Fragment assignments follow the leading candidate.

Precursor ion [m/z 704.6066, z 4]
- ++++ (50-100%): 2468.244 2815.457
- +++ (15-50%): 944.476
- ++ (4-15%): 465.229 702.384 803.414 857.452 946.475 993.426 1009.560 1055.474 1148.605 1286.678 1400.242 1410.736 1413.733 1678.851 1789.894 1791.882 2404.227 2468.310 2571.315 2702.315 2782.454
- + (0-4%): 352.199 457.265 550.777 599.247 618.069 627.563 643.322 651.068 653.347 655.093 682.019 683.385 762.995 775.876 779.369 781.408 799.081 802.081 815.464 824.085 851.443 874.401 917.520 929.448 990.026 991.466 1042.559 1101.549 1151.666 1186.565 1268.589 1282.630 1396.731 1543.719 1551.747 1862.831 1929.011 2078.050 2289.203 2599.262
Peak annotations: y(9) = 1055.474; y(11) +VK = 1282.630; y(14)(2+) +GPN = 775.876; y(15) +K = 1678.851; y(17) +HL = 1929.011; y(22) = 2468.244; y(24) +SM(+15.99) = 2702.315; y(9)-64 = 991.466
Peptide matches:
1. ISM(+15.99)PDVDLHLKGPNVKGEYDVTM(+15.99)PK (good)
Formula: C123H199N31O40S2 | Calculated monoisotopic mass: 2814.3932 Da | Error: +1.5 ppm | Share of listed intensity explained: 31% | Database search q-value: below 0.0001 | Protein match: Neuroblast differentiation-associated protein AHNAK (AHNAK, Q09666) | Position in protein: 818-842 | Organism: Homo sapiens | Order not shown by the fragments: S2-M3, P4-L8, H9-L10, G12-N14, V15-K16, G17-K25

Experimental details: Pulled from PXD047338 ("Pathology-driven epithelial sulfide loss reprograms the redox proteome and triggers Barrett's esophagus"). Origin (species): Homo sapiens. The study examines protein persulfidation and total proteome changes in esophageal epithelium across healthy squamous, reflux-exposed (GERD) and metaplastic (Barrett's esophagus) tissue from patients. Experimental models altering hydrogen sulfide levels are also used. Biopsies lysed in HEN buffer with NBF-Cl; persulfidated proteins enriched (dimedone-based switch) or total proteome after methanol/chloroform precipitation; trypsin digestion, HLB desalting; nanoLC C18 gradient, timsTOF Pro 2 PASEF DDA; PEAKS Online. The digest was prepared with trypsin. The mass spectrometer used for acquisition was timsTOF Pro 2.